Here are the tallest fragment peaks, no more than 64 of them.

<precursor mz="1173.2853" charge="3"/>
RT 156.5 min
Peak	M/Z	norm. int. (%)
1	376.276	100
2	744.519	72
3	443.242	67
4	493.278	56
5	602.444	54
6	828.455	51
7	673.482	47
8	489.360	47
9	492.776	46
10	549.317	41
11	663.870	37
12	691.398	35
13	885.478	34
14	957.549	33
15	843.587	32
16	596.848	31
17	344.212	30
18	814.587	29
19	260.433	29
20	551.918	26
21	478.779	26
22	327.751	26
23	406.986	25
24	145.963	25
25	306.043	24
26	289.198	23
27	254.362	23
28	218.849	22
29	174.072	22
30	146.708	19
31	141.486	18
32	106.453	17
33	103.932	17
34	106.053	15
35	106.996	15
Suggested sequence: (+229.16)-NVTFHGVLLDSLM(+15.99)DEGGNSWQEVAALLK(+229.16)
Confidence: 0.90
Modified residues: a TMT 6/10/11-plex tag on the N-terminus, oxidation on M13 and a TMT 6/10/11-plex tag on K28
Formula: C151[13C]8H251N37[15N]2O48S
Explained intensity: 59%
Protein match: Fatty acid synthase (FASN, A0ABI7YDG3)
Protein positions: 1943-1970
Organism: Felis catus
Residues the ladder does not order: V2-F4, L9-E22
Peak annotations:
376.28,y1
489.36,y2
602.44,y3
673.48,y4
744.52,y5
843.59,y6
344.21,b1
691.40,b4
828.46,b5
885.48,b6
443.24,b6(2+)
492.78,b7(2+)
549.32,b8(2+)
493.28,b7(2+)+i

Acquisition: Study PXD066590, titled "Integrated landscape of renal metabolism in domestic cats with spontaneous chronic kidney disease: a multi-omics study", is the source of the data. The sample was taken from Felis catus. Experimental condition: material: kidney medulla. The digest was prepared with trypsin. The spectra were recorded on Orbitrap Fusion Lumos.